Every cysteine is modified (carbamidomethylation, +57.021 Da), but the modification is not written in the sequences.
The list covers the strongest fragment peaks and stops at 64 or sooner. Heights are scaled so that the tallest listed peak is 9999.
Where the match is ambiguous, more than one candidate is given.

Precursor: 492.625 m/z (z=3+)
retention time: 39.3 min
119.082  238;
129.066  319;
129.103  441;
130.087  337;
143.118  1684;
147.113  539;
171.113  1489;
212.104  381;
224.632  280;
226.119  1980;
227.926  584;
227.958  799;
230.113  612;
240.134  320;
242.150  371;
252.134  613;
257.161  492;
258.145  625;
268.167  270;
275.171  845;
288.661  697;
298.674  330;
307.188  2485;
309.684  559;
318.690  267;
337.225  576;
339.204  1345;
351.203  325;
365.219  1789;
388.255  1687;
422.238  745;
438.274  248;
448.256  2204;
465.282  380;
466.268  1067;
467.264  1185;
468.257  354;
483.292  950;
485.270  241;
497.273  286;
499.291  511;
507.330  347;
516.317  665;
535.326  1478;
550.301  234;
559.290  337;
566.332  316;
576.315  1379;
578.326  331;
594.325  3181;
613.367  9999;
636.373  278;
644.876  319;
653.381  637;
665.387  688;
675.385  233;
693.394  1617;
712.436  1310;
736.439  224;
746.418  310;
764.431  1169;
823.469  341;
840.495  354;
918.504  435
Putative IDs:
1. VAPPGLTQVPQIQK	confident, 99%
Modifications: none
Elemental formula: C67H114N18O19
Identified fragments: 129.103 y1-H2O, 130.087 y1-NH3, 143.118 a2, 147.113 y1, 171.113 b2, 212.104 internal TQ-H2O, 226.119 internal PQ, 230.113 internal TQ, 242.150 internal QI, 252.134 internal PPG, 257.161 y2-H2O, 258.145 y2-NH3, 268.167 b3, 275.171 y2, 298.674 y5-NH3++, 307.188 y5++, 337.225 a4, 339.204 internal PQI, 365.219 b4, 388.255 y3, 422.238 b5, 438.274 internal VPQI, 466.268 internal PPGLT, 467.264 internal PQIQ, 497.273 internal PGLTQ, 499.291 y4-NH3, 507.330 a6, 516.317 y4, 535.326 b6, 594.325 internal PPGLTQ, 613.367 y5, 636.373 b7, 653.381 y12++, 712.436 y6, 736.439 a8, 746.418 b8-H2O, 764.431 b8, 823.469 y7-NH3, 840.495 y7

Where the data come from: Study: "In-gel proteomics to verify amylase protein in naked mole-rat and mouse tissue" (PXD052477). Species listed for the study: Mus musculus and Heterocephalus glaber. The sample: extract: in-gel tryptic digest. Digestion of the proteins employed trypsin. Tandem mass spectra were obtained on Orbitrap Exploris 480 by means of HCD fragmentation.